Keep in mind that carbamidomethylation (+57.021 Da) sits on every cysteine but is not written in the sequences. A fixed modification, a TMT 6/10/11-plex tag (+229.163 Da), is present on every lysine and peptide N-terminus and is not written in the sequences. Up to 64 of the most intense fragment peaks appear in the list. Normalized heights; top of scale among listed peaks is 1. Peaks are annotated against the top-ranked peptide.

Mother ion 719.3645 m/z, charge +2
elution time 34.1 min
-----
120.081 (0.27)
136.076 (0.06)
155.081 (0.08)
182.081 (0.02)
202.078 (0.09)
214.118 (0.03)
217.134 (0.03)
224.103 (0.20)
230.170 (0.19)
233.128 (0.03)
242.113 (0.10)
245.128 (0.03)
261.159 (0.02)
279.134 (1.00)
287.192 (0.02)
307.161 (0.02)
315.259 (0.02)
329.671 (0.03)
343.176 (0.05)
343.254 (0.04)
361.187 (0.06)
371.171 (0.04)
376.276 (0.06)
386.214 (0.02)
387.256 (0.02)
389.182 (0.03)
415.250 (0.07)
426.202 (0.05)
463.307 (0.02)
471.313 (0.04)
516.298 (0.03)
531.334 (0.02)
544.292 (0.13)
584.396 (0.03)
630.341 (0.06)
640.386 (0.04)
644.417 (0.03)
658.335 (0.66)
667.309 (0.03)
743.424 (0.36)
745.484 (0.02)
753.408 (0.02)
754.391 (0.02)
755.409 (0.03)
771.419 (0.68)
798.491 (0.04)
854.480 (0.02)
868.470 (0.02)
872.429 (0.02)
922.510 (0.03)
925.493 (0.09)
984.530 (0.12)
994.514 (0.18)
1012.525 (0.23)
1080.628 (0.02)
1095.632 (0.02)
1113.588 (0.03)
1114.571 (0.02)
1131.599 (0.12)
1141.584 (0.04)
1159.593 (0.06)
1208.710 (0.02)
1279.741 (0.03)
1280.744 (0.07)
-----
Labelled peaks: 182.081 y1 +Y; 279.134 y2 +P; 426.202 y3 +F; 667.309 y6 +PGS; 287.192 b1 +G; 415.250 b2 +Q; 544.292 b3 +E; 658.335 b4 +N; 771.419 b5 +L; 868.470 b6 +P; 925.493 b7 +G; 1012.525 b8 +S; 1159.593 b9 +F; 753.408 b5-H2O; 754.391 b5-NH3; 994.514 b8-H2O; 1141.584 b9-H2O; 387.256 a2; 516.298 a3; 630.341 a4; 743.424 a5; 984.530 a8; 1131.599 a9; 155.081 internal-PG; 217.134 internal-FP-CO; 224.103 internal-PGS-H2O; 242.113 internal-PGS; 245.128 internal-FP; 389.182 internal-PGSF; 120.081 imm(F); 136.076 imm(Y); 230.170 whole tag
Best hit: GQENLPGSFPY (very strong)
Modifications: only the fixed ones
Calculated mass: 1436.7139 Da
Cleavages seen: 10 of 10
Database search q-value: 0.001
Order taken from the database: none

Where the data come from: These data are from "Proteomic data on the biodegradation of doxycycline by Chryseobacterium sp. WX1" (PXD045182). Organism(s): Chryseobacterium sp. P567. Cells lysed in 8 M urea/1% SDS with sonication, BCA quantified, reduced, alkylated, digested; peptides TMT-labelled, pooled, fractionated by high-pH C18 UPLC; fractions analysed on Orbitrap Exploris 480. Recorded for this sample: strain: WX1; material: cells; time: 24 h; medium: doxycycline degradation medium. The proteins had been digested by trypsin. Fragmentation: HCD; instrument: Orbitrap Exploris 480.